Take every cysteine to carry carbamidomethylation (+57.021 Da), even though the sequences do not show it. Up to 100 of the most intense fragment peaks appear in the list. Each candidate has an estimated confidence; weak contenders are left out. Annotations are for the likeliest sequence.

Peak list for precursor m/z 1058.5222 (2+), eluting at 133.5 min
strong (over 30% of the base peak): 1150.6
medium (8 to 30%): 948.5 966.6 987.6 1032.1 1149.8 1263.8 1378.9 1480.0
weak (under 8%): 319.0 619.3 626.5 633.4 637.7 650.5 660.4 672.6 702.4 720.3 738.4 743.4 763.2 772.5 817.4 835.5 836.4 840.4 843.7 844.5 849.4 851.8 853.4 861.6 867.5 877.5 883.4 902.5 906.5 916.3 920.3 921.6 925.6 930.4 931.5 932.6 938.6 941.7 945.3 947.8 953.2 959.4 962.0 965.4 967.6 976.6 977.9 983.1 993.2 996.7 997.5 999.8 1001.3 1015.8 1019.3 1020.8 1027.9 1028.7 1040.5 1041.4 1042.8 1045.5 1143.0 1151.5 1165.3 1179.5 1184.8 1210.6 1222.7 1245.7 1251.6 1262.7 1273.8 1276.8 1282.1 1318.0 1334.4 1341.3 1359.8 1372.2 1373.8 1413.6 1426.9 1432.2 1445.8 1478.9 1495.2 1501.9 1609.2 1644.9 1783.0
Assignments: 672.6 (y6); 743.4 (y7 +A); 906.5 (y8 +Y); 1150.6 (y10 +PF); 1263.8 (y11 +I); 1378.9 (y12 +D); 1480.0 (y13 +T); 1783.0 (y16 +SSE); 853.4 (b8); 966.6 (b9 +I); 1210.6 (b11 +PF); 835.5 (b8-18); 948.5 (b9-18); 938.6 (a9); 836.4 (b8-18 M+1); 967.6 (b9 M+1); 1151.5 (y10 M+1)
Leading candidate: AYVSSETDIPFYAEAFGIK[+8.0142]
Estimated probability: 99%
Elemental formula: C93[13C]6H142N18[15N]2O31
Matched intensity: 52%
Bond coverage: 8 of 18
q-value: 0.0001
Protein match: Uncharacterized protein (NWMN_0191, A0A0H3K6H8)

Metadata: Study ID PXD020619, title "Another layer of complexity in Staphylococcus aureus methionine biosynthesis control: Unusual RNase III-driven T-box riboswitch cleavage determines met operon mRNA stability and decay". The biological source of the sample is Staphylococcus aureus subsp. aureus str. Newman. Enzyme used for proteolysis: trypsin. Fragmented by CID. The fragment scans are low resolution (about ±0.5 m/z).